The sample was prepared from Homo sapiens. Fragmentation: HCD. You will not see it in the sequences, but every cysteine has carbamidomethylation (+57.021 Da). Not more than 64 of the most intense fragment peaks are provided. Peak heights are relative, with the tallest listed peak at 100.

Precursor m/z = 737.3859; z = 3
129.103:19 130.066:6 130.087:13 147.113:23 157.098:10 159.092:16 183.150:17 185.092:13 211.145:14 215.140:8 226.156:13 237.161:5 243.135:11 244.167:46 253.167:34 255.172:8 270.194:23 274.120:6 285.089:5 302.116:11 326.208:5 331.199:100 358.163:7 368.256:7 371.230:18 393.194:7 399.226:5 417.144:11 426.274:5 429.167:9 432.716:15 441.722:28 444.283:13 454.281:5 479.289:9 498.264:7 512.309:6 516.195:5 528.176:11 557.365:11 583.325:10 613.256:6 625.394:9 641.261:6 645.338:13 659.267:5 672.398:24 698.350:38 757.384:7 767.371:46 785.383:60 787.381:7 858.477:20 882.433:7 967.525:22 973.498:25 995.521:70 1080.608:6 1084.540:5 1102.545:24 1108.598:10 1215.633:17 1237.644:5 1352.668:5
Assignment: IRPSEDSPLLEDWDIISPK
Confidence: almost certain
Chemical formula: C99H156N24O33; Monoisotopic mass: 2209.1267 Da; Backbone bonds with an ion: 16 of 18; Species: Homo sapiens; Precursor neutral mass: 2209.136 Da; Residues the ladder does not order: I1-R2, P3-S4
Assignments: 129.103 = y1-H2O; 130.087 = y1-NH3; 147.113 = y1; 157.098 = y3-H2O 2+; 159.092 = Imm-W; 183.150 = internal-PL-CO; 185.092 = internal-PS; 211.145 = internal-PL; 215.140 = internal-LE-CO; 226.156 = y2-H2O; 243.135 = internal-LE; 244.167 = y2; 253.167 = b2-NH3; 270.194 = b2; 274.120 = internal-DW-CO; 302.116 = internal-DW; 331.199 = y3; 358.163 = internal-LED; 393.194 = b7 2+; 417.144 = internal-DWD; 426.274 = y4-H2O; 432.716 = b8-H2O 2+; 441.722 = b8 2+; 444.283 = y4; 454.281 = b4; 498.264 = b9 2+; 516.195 = internal-PSEDS; 557.365 = y5; 583.325 = b5; 672.398 = y6; 698.350 = b6; 757.384 = a7; 767.371 = b7-H2O; 785.383 = b7; 858.477 = y7; 882.433 = b8; 967.525 = a9; 973.498 = y8; 995.521 = b9; 1080.608 = a10; 1084.540 = y9-H2O; 1102.545 = y9; 1108.598 = b10; 1215.633 = y10; 1237.644 = b11; 1352.668 = b12